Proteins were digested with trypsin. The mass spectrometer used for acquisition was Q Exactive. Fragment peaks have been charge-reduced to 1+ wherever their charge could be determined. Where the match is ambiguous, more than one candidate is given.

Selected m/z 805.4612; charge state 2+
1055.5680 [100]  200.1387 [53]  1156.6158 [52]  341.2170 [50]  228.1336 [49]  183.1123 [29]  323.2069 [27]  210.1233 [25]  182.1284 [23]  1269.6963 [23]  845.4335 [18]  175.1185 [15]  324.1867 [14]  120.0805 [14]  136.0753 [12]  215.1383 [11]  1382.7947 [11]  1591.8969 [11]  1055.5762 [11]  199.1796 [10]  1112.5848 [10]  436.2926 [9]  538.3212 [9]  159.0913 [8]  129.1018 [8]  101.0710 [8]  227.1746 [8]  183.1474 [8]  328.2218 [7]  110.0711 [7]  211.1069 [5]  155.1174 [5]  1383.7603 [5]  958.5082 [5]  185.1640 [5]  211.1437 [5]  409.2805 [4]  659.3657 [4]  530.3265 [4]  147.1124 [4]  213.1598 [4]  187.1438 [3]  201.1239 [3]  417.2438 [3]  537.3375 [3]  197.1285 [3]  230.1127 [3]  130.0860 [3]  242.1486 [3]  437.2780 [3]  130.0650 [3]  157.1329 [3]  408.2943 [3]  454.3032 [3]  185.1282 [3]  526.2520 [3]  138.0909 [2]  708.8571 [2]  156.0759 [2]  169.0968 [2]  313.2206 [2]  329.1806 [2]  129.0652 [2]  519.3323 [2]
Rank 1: QVLITPIGEEILER (0.99)
Modifications: none
Chemical formula: C72H124N18O23
Precursor mass error: -0.5 ppm
Intensity explained: 63%
Bond coverage: 10 of 13
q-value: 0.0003
Observed mass: 1608.908 Da
Peak annotations: 101.07 [a1] | 175.12 [y1] | 183.15 [int(PI-CO)] | 185.16 [int(VL-CO)] | 187.14 [int(IT-CO)] | 197.13 [int(IT-H2O)] | 199.18 [int(LI-CO)] | 200.14 [a2] | 210.12 [b2-H2O] | 211.11 [b2-NH3] | 211.14 [int(PI)] | 213.16 [int(VL)] | 215.14 [int(IT)] | 227.17 [int(LI)] | 228.13 [b2] | 313.22 [a3] | 323.21 [b3-H2O] | 324.19 [b3-NH3] | 328.22 [int(LIT)] | 341.22 [b3] | 417.24 [y3] | 436.29 [b4-H2O] | 437.28 [b4-NH3] | 454.30 [b4] | 526.25 [int(PIGEE)] | 530.33 [y4] | 537.34 [b5-H2O] | 538.32 [b5-NH3] | 659.37 [y5] | 845.43 [y7] | 958.51 [y8] | 1055.58 [y9] | 1156.62 [y10] | 1269.70 [y11] | 1382.79 [y12]